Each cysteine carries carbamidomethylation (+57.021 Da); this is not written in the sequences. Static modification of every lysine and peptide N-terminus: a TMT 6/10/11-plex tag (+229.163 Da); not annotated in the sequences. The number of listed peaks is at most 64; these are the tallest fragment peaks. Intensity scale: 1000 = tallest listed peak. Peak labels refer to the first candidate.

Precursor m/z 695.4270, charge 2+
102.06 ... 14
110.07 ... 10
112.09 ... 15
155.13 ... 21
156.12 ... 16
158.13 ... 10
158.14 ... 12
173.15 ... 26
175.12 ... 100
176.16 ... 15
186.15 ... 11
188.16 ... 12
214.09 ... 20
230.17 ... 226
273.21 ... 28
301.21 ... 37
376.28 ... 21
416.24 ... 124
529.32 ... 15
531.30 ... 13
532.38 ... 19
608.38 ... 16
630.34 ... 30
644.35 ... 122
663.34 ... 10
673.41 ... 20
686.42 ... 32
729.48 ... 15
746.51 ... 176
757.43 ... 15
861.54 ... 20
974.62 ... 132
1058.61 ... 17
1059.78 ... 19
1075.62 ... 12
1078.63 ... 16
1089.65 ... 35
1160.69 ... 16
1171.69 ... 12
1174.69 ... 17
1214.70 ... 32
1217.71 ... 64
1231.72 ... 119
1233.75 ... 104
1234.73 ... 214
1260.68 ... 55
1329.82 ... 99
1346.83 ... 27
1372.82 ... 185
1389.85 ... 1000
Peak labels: y1 at 175.12 | y2 at 532.38 | y4 at 746.51 | y5 at 861.54 | y6 at 974.62 | y7 at 1089.65 | b1 at 301.21 | b2 at 416.24 | b3 at 529.32 | b4 at 644.35 | b5 at 757.43 | b7++ at 608.38 | y4-NH3 at 729.48 | a1 at 273.21 | prec-H2O++ at 686.42 | prec at 1389.85 | imm(R-NH3) at 112.09 | tag ion at 230.17
Interpretation: ADIDLTKR
Confidence in the match: 90%
Could also be: ADLDITKR - 5%
The I/L forms fit the peaks equally well.
Molecular formula: C55[13C]8H110N14[15N]2O18
Monoisotopic mass: 1388.8393 Da
Mass error: +0.1 ppm
Explained intensity: 63%
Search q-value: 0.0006
Neutral mass: 1388.839 Da
Stretches of unproven order: none

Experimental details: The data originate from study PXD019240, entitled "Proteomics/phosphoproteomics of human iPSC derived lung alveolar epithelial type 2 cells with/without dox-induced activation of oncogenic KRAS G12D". The sample was obtained from Homo sapiens. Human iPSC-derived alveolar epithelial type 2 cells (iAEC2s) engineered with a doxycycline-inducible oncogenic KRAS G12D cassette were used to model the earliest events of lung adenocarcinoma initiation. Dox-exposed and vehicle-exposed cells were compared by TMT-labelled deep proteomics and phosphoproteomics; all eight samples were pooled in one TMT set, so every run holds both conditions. Experimental condition: strain: iPSC line with NKX2-1 GFP and SFTPC tdTomato reporters; material: iPSC-derived alveolar epithelial type 2 cells; genotype: doxycycline-inducible KRAS G12D in AAVS1; extract: whole proteome; tmt mix: doxycycline vs vehicle. Proteolysis was carried out with trypsin. Analysis was carried out on Q Exactive HF-X. These are deconvoluted peaks, so an ion of higher charge, the precursor included, can appear at its 1+ m/z.